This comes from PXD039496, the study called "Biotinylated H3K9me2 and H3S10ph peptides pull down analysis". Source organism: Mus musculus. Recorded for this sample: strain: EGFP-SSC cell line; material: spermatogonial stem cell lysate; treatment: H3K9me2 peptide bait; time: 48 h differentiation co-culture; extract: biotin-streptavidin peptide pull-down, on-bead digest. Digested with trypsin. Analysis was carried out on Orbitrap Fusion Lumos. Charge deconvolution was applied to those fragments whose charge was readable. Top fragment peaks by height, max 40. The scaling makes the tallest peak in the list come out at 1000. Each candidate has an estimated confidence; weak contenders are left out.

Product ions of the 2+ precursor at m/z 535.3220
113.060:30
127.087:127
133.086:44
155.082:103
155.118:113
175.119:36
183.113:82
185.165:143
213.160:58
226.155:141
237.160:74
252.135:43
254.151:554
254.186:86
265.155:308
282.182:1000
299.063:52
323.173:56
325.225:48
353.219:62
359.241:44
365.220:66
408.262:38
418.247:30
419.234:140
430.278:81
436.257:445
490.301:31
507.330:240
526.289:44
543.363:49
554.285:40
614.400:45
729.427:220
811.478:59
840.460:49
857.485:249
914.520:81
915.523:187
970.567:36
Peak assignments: 175.119 y(1) +R, 359.241 y(3) +AI, 430.278 y(4) +A, 543.363 y(5) +L, 614.400 y(6) +A, 729.427 y(7) +S[Formyl], 365.220 y(7)(2+), 857.485 y(8) +Q, 970.567 y(9) +L, 213.160 b(2) +VL, 840.460 y(8)-NH3, 185.165 a(2)
Proposed peptide: VLQS[Formyl]ALAAIR
Confidence: high, 90%
PTMs: formylation on S4 | Chemical formula: C47H84N14O14 | Monoisotopic mass: 1068.6291 Da | Intensity explained: 20% | Cleavages seen: 8 of 9 | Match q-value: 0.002 | From protein: Interleukin enhancer-binding factor 2 (Ilf2, Q9CXY6) | Location: 197-206 | Observed mass: 1068.629 Da | Order not fixed by the main ion series: A8-I9